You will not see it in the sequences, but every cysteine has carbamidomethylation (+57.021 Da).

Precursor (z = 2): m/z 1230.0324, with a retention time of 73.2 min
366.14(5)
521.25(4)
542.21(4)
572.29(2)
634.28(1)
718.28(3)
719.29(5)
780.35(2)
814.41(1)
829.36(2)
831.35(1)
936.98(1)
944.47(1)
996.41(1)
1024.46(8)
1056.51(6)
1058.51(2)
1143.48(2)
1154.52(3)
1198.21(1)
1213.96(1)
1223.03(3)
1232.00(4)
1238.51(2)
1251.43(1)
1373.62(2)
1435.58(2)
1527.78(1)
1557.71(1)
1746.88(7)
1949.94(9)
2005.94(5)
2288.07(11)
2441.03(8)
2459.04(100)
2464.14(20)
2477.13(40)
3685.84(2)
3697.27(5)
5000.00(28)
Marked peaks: y4 (521.25), y6 +CV (780.35), y8 +PF (1024.46), y11 +GYE (1373.62), b7 (829.36), b10 +QEG (1143.48), b12 +YE (1435.58), precursor (2459.04)
Ranking:
- YFTSCGLQEGYEPFCVNMTR 90%
PTMs: only the fixed ones; Formula: C107H155N27O34S3; Share of listed intensity explained: 40%; Backbone bonds with an ion: 6 of 19; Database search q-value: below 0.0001; Measured neutral mass: 2458.050 Da

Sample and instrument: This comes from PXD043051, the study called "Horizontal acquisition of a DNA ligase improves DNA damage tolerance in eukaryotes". Species of origin: Adineta vaga. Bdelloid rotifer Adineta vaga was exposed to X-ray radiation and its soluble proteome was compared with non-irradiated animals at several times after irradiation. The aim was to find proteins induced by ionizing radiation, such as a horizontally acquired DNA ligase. Sample conditions: material: whole animal soluble protein extract. Proteins were digested with trypsin. What were the spectra measured on? timsTOF Pro.